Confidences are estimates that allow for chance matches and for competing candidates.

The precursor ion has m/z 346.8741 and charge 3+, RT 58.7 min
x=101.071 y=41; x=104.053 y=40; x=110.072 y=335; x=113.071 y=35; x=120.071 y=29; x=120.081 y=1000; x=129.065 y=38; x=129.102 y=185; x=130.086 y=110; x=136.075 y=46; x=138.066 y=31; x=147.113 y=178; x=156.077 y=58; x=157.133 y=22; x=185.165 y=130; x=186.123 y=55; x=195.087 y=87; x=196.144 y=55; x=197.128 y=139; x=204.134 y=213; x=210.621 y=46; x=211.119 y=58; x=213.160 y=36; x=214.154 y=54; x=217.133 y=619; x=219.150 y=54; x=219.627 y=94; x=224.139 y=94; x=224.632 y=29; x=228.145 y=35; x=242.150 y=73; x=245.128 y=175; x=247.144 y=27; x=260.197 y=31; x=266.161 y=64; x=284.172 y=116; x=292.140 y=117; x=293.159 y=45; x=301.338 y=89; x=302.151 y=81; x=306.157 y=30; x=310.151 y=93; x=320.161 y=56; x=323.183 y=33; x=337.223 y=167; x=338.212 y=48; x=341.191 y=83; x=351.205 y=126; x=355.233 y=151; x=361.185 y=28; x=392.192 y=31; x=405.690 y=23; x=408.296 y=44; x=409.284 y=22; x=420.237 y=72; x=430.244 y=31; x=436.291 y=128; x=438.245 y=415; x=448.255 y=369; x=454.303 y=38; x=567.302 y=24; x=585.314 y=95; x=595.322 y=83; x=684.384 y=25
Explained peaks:
a1: 101.071
imm H: 110.072
imm F: 120.081
y1-H2O: 129.102
y1-NH3: 130.086
y1: 147.113
int(LV-CO): 185.165
int(GH): 195.087
int(LV): 213.160
a2: 214.154
int(FP-CO): 217.133
int(VF-CO): 219.150
y4++: 219.627
b2-H2O: 224.139
b2: 242.150
int(FP): 245.128
int(VF): 247.144
y2-H2O: 266.161
y2: 284.172
int(PGH): 292.140
y5++: 293.159
int(FPG): 302.151
y3-H2O: 323.183
b3-H2O: 337.223
y3: 341.191
b3: 355.233
y4-H2O: 420.237
b4-H2O: 436.291
y4: 438.245
b4: 454.303
y5: 585.314
y6: 684.384
Best hit: QLLVFPGHK 0.99
Elemental formula: C50H79N13O11 | Cleavages seen: 7 of 8 | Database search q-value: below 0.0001 | Precursor neutral mass: 1037.600 Da

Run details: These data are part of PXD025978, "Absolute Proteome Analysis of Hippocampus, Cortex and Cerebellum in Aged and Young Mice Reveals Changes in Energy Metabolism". The sample material stems from Mus musculus. Recorded for this sample: strain: C57BL/10J; extract: SDS lysate, MED FASP LysC and trypsin digest. Proteolysis was carried out with trypsin. Data were collected with HCD fragmentation on Q Exactive HF.